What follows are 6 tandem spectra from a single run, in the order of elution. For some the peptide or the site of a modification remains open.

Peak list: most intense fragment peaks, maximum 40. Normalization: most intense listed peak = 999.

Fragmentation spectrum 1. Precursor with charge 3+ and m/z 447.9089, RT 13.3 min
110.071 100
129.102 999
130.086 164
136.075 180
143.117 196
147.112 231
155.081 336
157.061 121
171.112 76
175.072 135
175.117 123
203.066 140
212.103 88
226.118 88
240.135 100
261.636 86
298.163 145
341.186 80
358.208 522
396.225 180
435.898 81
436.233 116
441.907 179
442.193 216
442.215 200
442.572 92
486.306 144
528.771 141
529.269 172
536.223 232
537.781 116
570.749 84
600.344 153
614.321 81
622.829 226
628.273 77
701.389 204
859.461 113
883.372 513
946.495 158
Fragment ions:
129.102: y1-H2O
130.086: y1-NH3
143.117: internal GI-CO
147.112: y1
155.081: b2
171.112: internal GI
212.103: internal PN
341.186: y3-NH3
358.208: y3
396.225: b4
441.907: precursor-H2O^3
486.306: y4
528.771: y10-H2O^2
529.269: y10-NH3^2
537.781: y10^2
600.344: y5
614.321: y12-NH3^2
622.829: y12^2
701.389: y6
859.461: y8
946.495: y9
Top candidate: PGIQSGTTNKPNK
Confidence: 99%
PTMs: none
Monoisotopic mass: 1340.7048 Da
Mass error: +0.0 ppm

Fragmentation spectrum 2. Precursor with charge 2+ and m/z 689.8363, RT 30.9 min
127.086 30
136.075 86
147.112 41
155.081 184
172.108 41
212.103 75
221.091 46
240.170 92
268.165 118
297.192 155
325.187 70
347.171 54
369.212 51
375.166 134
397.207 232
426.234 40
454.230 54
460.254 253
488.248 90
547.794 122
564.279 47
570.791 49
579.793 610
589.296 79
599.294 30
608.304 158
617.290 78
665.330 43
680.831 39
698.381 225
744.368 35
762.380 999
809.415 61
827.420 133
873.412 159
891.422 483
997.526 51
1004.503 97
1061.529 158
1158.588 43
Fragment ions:
127.086: internal GP-CO
136.075: imm(Y)
147.112: y1
155.081: internal GP
212.103: internal GPG
221.091: b2
268.165: internal PGI
325.187: internal GPGI
347.171: a4
375.166: b4
397.207: internal PGIE
460.254: a5
488.248: b5
547.794: y11-CH4SO^2
564.279: y5
570.791: y11-H2O^2
579.793: y11^2
589.296: a6
608.304: y12^2
617.290: b6
665.330: y6
680.831: precursor-H2O^2
698.381: y7-CH4SO
744.368: y7-H2O
762.380: y7
827.420: y8-CH4SO
873.412: y8-H2O
891.422: y8
997.526: y10-CH4SO
1004.503: y9
1061.529: y10
1158.588: y11
Top candidate: YGPGIEPTGNM[+15.9949]VK
Confidence: 99%
PTMs: oxidation on M11
Monoisotopic mass: 1377.6599 Da
Mass error: -1.3 ppm

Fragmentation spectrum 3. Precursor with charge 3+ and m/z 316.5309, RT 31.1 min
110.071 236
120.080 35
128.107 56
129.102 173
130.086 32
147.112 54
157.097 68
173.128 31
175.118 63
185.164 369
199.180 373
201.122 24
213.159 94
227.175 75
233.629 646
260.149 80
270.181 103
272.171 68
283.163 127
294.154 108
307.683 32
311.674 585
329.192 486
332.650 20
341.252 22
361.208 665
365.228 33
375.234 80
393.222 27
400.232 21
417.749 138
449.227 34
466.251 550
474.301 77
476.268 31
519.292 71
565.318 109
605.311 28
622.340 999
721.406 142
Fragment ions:
110.071: imm(H)
129.102: internal VG-CO
157.097: internal VG
175.118: y1
185.164: internal LV-CO
199.180: a2
213.159: internal LV
227.175: b2
233.629: y4^2
270.181: internal LVG
272.171: y2
283.163: y5^2
294.154: internal GVH
311.674: y6^2
329.192: y3
361.208: y7^2
393.222: internal VGVH
417.749: y8^2
449.227: y4-NH3
466.251: y4
565.318: y5
605.311: y6-NH3
622.340: y6
721.406: y7
Top candidate: LLVGVHGPR
Confidence: 99%
PTMs: none
Monoisotopic mass: 946.5712 Da
Mass error: -0.4 ppm

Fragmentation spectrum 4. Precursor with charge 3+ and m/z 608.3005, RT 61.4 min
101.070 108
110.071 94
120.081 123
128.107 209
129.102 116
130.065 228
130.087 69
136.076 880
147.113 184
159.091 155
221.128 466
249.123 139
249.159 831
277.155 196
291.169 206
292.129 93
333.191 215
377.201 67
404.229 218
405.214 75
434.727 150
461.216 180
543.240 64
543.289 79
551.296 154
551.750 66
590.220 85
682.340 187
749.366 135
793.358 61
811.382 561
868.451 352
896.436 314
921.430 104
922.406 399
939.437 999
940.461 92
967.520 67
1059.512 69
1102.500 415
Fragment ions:
101.070: imm(Q)
120.081: imm(F)
129.102: y1-H2O
130.087: y1-NH3
136.076: imm(Y)
147.113: y1
159.091: imm(W)
249.159: internal LY-CO
277.155: internal LY
292.129: internal YQ
333.191: y2
404.229: y3
405.214: internal LYQ
461.216: y7-H2O^2
543.240: y8-NH3^2
551.296: y4
551.750: y8^2
682.340: y5
811.382: y6
921.430: y7-H2O
922.406: y7-NH3
939.437: y7
1102.500: y8
Top candidate: C[+57.0215]RYKLYQEMFAWK
Confidence: 99%
PTMs: carbamidomethylation on C1
Monoisotopic mass: 1821.8695 Da
Mass error: +5.6 ppm

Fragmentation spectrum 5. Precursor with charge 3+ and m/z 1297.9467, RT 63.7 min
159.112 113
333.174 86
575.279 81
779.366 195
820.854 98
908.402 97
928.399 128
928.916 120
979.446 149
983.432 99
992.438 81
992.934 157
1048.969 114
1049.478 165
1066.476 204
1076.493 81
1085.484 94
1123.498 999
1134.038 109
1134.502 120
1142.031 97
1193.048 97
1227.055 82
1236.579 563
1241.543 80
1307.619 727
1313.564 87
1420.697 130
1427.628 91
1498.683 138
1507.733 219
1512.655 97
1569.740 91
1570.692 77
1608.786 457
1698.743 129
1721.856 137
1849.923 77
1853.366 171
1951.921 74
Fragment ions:
159.112: a2
333.174: y3
575.279: y5
779.366: y7
908.402: y8
979.446: y9
1066.476: y10
1076.493: b21-H2O^2
1085.484: b21^2
1123.498: y11
1142.031: b22^2
1227.055: b24-H2O^2
1236.579: y12
1307.619: y13
1420.697: y14
1427.628: b14
1498.683: b15
1507.733: y15
1569.740: b16
1608.786: y16
1698.743: b17
1721.856: y17
1849.923: y18
Top candidate: SVPGYDASGHVEDLAAEQNTQITSIAIGSAEGFNQADK with an M+1 precursor
Confidence: 65%
Not ruled out: SVPGYDASGHVEDLAAEQN[+0.9840]TQITSIAIGSAEGFNQADK (prob. 10%); SVPGYDASGHVEDLAAEQ[+0.9840]NTQITSIAIGSAEGFNQADK (prob. 10%)

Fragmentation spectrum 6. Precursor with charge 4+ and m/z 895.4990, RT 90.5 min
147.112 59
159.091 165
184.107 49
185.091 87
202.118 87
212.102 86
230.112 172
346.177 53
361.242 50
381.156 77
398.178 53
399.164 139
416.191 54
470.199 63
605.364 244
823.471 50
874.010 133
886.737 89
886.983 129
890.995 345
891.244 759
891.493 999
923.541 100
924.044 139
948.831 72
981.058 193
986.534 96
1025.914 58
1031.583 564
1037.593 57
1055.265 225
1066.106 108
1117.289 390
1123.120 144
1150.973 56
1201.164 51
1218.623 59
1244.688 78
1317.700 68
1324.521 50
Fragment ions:
147.112: y1
159.091: imm(W)
202.118: a2
212.102: b2-H2O
230.112: b2
346.177: internal PFT
361.242: y3
398.178: b3-H2O
399.164: b3-NH3
416.191: b3
470.199: b4-NH3
605.364: y5
874.010: y15^2
890.995: precursor-H2O^4
891.244: precursor-NH3^4
891.493: precursor-NH3^4 M+1
923.541: y16^2
924.044: y16^2 M+1
981.058: y17^2
1031.583: y28^3
1037.593: y18^2
1055.265: y29^3
1066.106: y19^2
1117.289: y30^3
1123.120: y20^2
1150.973: y31^3
1201.164: y22^2
1218.623: b11-NH3
1317.700: b12-NH3
Top candidate: QTWAPERPLVGVNGLDVTSLRPFDLVIPFTIK
Confidence: 90%
PTMs: none
Monoisotopic mass: 3577.9661 Da
Mass error: +0.2 ppm

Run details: The sample was prepared from Homo sapiens. Fragmentation technique: HCD.